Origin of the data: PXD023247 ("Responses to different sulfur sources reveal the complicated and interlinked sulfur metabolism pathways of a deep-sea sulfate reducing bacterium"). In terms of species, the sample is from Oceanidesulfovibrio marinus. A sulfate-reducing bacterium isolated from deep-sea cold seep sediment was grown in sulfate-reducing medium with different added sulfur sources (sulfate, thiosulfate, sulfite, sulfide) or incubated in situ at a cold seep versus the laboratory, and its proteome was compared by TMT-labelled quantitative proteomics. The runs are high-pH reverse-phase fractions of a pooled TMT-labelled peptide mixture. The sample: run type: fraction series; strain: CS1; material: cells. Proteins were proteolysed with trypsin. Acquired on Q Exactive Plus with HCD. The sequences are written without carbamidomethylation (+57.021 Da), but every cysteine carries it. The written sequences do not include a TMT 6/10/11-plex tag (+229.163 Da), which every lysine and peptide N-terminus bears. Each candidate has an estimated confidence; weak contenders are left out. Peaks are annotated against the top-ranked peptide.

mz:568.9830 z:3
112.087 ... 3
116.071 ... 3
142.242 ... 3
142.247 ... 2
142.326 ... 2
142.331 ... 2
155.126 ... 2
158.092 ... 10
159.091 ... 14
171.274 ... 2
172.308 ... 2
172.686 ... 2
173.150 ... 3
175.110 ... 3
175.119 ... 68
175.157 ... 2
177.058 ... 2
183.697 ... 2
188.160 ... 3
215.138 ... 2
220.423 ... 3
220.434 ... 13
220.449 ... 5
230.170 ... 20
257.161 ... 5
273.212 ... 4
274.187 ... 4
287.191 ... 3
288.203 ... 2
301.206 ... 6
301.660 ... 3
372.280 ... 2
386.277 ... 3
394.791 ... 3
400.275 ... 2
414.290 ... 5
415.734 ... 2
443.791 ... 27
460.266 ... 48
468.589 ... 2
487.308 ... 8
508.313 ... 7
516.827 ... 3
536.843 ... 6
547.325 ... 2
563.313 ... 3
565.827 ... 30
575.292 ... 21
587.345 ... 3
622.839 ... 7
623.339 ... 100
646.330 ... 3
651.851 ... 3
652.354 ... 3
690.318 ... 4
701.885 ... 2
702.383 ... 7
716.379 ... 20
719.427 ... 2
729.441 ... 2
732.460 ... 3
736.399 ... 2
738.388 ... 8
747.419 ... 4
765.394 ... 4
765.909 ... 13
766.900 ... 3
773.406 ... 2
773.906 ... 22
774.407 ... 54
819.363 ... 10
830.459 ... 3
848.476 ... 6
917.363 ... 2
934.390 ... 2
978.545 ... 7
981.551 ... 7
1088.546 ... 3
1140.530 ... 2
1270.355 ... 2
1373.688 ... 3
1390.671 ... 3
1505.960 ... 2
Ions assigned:
immonium R-17: 112.087
y1-17: 158.092
immonium W: 159.091
y1: 175.119
intact tag: 230.170
y2-17: 257.161
a1: 273.212
y2: 274.187
b1: 301.206
b3^2: 386.277
b2: 414.290
b4^2: 443.791
y3: 460.266
b5^2: 508.313
b6^2: 565.827
y4: 575.292
b7^2: 623.339
y8^2: 646.330
y5: 690.318
b8^2: 716.379
b9^2: 765.909
y6: 819.363
y7-17: 917.363
y7: 934.390
Interpretation: ALKDEDDWVR [99%]
Chemical formula: C70[13C]8H123N17[15N]2O23
Precursor error: +1.4 ppm
Backbone bonds with an ion: 9 of 9
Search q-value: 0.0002
Protein match: HEAT repeat domain-containing protein (DQK91_12870, A0A6P1ZFV3)
Protein positions: 553-562
Neutral mass: 1703.927 Da
Residues the ladder does not order: none